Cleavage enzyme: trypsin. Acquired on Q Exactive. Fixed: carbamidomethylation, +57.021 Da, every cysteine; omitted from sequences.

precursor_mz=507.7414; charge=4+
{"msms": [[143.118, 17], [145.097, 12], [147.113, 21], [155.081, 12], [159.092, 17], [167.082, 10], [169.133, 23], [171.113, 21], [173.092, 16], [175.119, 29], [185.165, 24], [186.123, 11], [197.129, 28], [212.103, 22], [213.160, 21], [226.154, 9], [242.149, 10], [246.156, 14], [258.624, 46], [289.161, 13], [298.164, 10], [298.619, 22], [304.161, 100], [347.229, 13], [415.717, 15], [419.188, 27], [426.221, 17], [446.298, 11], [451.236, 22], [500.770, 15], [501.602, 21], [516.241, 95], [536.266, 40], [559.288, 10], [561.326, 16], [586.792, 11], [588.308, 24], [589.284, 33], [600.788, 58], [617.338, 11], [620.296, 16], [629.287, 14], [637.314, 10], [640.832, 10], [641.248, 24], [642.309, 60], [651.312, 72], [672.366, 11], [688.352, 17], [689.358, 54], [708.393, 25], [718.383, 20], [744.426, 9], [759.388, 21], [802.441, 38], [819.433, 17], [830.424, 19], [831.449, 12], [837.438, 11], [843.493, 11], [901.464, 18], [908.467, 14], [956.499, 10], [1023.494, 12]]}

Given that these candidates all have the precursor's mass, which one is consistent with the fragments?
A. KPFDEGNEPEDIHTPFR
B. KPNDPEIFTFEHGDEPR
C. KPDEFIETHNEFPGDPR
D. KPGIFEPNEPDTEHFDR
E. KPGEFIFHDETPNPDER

Best fit: E
b and y ions that find a matching peak: 2 for A, 4 for B, 3 for C, 3 for D and 13 for E.

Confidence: 99%
Interpreted peaks: 175.119 y1 | 226.154 b2 | 258.624 y4++ | 304.161 y2 | 419.188 y3 | 516.241 y4 | 536.266 b9++ | 559.288 b5 | 600.788 b10++ | 642.309 b11-H2O++ | 651.312 b11++ | 672.366 b6 | 819.433 b7 | 956.499 b8